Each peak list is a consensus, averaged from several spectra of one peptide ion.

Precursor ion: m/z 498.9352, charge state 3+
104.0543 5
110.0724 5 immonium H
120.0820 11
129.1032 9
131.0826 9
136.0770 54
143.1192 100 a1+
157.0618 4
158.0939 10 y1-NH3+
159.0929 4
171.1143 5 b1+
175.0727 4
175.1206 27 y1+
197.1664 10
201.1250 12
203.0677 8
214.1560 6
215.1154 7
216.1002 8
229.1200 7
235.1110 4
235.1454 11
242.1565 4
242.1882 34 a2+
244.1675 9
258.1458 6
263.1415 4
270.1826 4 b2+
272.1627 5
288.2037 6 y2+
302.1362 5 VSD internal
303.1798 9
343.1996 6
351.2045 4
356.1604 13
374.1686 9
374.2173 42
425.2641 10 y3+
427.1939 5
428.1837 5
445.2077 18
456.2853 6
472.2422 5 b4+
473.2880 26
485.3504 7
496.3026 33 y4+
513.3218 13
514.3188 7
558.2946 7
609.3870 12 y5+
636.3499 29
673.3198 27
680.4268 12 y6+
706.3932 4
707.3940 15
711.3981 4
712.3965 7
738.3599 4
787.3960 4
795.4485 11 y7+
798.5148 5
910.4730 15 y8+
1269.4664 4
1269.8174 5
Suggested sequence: [+57.0215]-IVSDLDDAIAHIR, very strong, 99%
Modifications: carbamidomethylation on the N-terminus | Share of listed intensity explained: 38% | Bonds covered: 11 of 12 | Source protein: Gamma-glutamyl phosphate reductase (proA, P07004) | Protein positions: 322-334

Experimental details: The sample under study is from Escherichia coli. Fragmentation: HCD.